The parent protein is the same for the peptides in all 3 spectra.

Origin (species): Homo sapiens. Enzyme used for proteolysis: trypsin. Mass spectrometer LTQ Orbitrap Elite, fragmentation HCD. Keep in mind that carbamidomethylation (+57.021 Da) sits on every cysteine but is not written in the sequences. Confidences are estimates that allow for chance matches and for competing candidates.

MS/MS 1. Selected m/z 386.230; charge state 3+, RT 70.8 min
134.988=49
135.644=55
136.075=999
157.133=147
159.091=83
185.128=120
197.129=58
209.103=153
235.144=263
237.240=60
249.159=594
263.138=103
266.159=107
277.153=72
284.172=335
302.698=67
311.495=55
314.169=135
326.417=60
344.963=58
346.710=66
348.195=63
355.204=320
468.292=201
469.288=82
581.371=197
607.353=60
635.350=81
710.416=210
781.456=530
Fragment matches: 136.075 -> immonium Y | 249.159 -> int YI-CO | 781.456 -> y7 | 284.172 -> y2 | 355.204 -> y3 | 235.144 -> a2 | 710.416 -> y6 | 468.292 -> y4 | 581.371 -> y5 | 209.103 -> int AH | 157.133 -> int IA-CO | 314.169 -> int IAE | 185.128 -> int IA | 266.159 -> y2-H2O | 263.138 -> b2 | 277.153 -> int YI | 346.710 -> y6-H2O^2
Plausible peptides:
1. VYIAELLAHK	0.99

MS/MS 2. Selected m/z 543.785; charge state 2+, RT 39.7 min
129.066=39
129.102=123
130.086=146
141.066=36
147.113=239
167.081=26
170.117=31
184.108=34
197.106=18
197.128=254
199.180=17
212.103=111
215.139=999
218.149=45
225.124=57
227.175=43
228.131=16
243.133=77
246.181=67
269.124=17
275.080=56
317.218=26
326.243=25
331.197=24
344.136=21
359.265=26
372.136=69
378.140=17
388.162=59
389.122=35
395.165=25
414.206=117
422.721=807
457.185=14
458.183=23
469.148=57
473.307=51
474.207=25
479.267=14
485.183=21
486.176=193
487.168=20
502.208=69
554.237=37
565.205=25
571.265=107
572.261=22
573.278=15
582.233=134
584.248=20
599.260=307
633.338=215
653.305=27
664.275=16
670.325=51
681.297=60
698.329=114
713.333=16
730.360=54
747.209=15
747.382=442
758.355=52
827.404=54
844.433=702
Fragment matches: 215.139 -> a2 | 422.721 -> y7^2 | 844.433 -> y7 | 747.382 -> y6 | 599.260 -> int PNCNL | 147.113 -> y1 | 633.338 -> y5 | 486.176 -> int PNCN | 130.086 -> y1-NH3 | 129.102 -> y1-H2O | 414.206 -> y7-NH3^2 | 698.329 -> int PNCNLV | 212.103 -> int PN | 243.133 -> b2 | 372.136 -> int PNC | 502.208 -> int NCNL | 246.181 -> y2 | 388.162 -> int CNL | 225.124 -> b2-H2O | 275.080 -> int NC | 827.404 -> y7-NH3 | 730.360 -> y6-NH3 | 473.307 -> y4 | 389.122 -> int NCN | 184.108 -> int PN-CO | 359.265 -> y3 | 479.267 -> y8^2
Plausible peptides:
1. ELPNCNLVK	0.99

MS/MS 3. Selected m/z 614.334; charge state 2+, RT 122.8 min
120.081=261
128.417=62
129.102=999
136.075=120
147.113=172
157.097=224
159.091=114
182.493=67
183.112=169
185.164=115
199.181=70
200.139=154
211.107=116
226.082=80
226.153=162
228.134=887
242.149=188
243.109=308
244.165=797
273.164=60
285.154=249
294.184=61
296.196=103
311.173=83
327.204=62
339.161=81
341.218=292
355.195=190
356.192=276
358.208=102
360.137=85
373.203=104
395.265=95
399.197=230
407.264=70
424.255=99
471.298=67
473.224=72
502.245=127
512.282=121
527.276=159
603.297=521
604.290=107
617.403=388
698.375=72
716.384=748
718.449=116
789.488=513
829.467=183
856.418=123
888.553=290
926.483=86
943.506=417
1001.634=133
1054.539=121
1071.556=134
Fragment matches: 129.102 -> a1 | 228.134 -> int NI | 244.165 -> y2 | 716.384 -> y6 | 603.297 -> y5 | 943.506 -> y8 | 243.109 -> int QN | 341.218 -> int NIL | 356.192 -> int QNI | 285.154 -> b2 | 399.197 -> b3 | 157.097 -> b1 | 355.195 -> y3-H2O | 829.467 -> y7 | 147.113 -> y1 | 226.153 -> y2-H2O | 527.276 -> y9-H2O^2 | 200.139 -> int NI-CO | 1071.556 -> y9 | 502.245 -> y4 | 512.282 -> b4 | 1054.539 -> y9-NH3 | 373.203 -> y3 | 926.483 -> y8-NH3 | 360.137 -> int TEE | 473.224 -> int LTEE | 698.375 -> y6-H2O
Plausible peptides:
1. [+43.0058]-IQNILTEEPK	0.90

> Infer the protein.
Serum paraoxonase/arylesterase 1 (PON1, P27169).

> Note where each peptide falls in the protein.
ELPNCNLVK (38-46), VYIAELLAHK (235-244), IQNILTEEPK (307-316).

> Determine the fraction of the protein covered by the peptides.
The covered part amounts to 29 of 355 residues (8%).